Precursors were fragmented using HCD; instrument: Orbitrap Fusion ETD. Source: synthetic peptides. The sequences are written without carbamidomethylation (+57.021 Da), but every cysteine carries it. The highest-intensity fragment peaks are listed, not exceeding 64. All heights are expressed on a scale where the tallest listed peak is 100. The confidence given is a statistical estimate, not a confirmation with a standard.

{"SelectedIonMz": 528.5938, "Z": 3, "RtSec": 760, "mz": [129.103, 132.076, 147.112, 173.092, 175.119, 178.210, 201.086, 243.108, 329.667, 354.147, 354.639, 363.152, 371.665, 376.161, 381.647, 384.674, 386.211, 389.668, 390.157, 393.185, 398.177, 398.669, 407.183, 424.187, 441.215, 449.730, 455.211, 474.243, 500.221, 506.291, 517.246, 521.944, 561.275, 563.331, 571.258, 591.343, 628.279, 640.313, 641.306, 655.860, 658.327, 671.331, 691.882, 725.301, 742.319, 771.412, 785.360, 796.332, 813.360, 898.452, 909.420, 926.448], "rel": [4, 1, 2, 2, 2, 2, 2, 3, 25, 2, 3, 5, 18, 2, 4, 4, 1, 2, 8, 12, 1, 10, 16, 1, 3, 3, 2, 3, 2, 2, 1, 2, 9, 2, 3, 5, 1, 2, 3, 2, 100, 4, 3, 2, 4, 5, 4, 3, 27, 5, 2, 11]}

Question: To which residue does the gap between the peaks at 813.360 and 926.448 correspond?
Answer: The spacing of 113.088 matches leucine or isoleucine (L/I), whose residue mass is 113.084.

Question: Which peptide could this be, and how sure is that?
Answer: NQDRNNALPSNNAR 0.99

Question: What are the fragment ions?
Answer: y1 = 175.119 | b2 = 243.108 | y6++ = 329.667 | b6-NH3++ = 363.152 | b6++ = 371.665 | y7++ = 386.211 | b7-H2O++ = 398.177 | b7-NH3++ = 398.669 | b7++ = 407.183 | b8-NH3++ = 455.211 | y4 = 474.243 | internal-DRNN = 500.221 | y5 = 561.275 | b5 = 628.279 | y6-H2O = 640.313 | y6-NH3 = 641.306 | y6 = 658.327 | y12++ = 671.331 | b6-NH3 = 725.301 | b6 = 742.319 | y7 = 771.412 | a7 = 785.360 | b7-NH3 = 796.332 | b7 = 813.360 | a8 = 898.452 | b8-NH3 = 909.420 | b8 = 926.448

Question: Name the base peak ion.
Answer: Identity of m/z 658.327: y6 - the last 6 residues (PSNNAR), charge 1+.

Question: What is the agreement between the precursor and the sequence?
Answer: m/z (calc) = 528.5926; error = +2.2 ppm.